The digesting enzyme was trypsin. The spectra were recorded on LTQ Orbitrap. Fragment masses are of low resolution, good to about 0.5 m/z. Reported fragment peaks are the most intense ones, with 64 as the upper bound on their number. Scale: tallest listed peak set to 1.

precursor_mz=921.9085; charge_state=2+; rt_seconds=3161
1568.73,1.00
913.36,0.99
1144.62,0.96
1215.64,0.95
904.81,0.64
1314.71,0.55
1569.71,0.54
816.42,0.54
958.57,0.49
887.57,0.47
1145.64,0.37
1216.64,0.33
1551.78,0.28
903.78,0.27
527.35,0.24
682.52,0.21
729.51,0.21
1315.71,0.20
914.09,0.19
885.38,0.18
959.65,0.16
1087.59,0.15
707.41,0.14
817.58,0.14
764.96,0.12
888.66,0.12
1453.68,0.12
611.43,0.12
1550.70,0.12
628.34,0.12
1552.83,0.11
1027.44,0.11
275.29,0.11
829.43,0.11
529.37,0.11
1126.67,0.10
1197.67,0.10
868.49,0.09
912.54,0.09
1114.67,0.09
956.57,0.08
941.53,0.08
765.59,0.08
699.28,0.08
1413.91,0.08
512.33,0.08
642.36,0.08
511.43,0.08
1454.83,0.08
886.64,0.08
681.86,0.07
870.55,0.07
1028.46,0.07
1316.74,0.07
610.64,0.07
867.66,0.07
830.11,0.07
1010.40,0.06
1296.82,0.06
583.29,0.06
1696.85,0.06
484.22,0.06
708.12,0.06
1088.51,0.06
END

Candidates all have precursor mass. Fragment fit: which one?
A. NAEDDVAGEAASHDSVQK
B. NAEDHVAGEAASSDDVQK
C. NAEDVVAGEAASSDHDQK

Answer: C

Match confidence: almost certain
Interpreted peaks:
275.29 → y2+
511.43 → b5-H2O+
512.33 → b5-NH3+
527.35 → y4+
529.37 → b5+
611.43 → b6-NH3+
628.34 → b6+
642.36 → y5+
682.52 → b7-NH3+
707.41 → y14++
729.51 → y6+
764.96 → y15++
816.42 → y7+
817.58 → y7+ isotope
829.43 → y16++
867.66 → b9-H2O+
868.49 → b9-NH3+
870.55 → y8-NH3+
885.38 → b9+
887.57 → y8+
888.66 → y8+ isotope
913.36 → prec-H2O++
941.53 → y9-NH3+
956.57 → b10+
958.57 → y9+
959.65 → y9+ isotope
1027.44 → b11+
1028.46 → b11+ isotope
1087.59 → y10+
1088.51 → y10+ isotope
1114.67 → b12+
1126.67 → y11-H2O+
1144.62 → y11+
1145.64 → y11+ isotope
1197.67 → y12-H2O+
1215.64 → y12+
1216.64 → y12+ isotope
1296.82 → y13-H2O+
1314.71 → y13+
1315.71 → y13+ isotope
1413.91 → y14+
1453.68 → b15+
1454.83 → b15+ isotope
1550.70 → b16-H2O+
1551.78 → b16-NH3+
1552.83 → b16-NH3+ isotope
1568.73 → b16+
1569.71 → b16+ isotope
1696.85 → b17+